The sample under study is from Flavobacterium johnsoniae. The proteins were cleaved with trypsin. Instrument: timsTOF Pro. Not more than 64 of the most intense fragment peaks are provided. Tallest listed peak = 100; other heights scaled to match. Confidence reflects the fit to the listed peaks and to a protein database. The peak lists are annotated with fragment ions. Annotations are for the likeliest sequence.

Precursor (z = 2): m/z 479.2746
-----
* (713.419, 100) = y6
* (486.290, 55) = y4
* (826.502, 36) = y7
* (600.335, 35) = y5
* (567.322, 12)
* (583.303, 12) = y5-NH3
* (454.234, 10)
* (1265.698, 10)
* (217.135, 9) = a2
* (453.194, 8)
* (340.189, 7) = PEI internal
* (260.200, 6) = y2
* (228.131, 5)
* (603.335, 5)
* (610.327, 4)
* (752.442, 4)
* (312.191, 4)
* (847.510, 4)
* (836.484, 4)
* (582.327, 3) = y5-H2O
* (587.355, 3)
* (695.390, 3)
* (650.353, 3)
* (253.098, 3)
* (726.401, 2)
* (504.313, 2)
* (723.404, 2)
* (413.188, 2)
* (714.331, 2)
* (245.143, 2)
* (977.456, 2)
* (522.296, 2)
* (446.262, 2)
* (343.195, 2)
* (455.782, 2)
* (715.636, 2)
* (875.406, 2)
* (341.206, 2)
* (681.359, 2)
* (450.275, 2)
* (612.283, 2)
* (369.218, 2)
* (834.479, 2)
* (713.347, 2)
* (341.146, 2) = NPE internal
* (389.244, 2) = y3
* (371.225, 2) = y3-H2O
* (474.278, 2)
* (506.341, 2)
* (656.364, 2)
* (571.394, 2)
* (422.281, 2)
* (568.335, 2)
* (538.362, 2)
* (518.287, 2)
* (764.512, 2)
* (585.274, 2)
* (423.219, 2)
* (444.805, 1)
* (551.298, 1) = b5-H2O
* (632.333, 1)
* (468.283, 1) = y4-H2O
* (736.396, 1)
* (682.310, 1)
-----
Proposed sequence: MILNPEIK, confident, 99%
PTMs: none
Elemental formula: C43H76N10O12S
Bonds covered: 6 of 7
Species: Flavobacterium johnsoniae
Observed mass: 956.535 Da
Order not fixed by the main ion series: I7-K8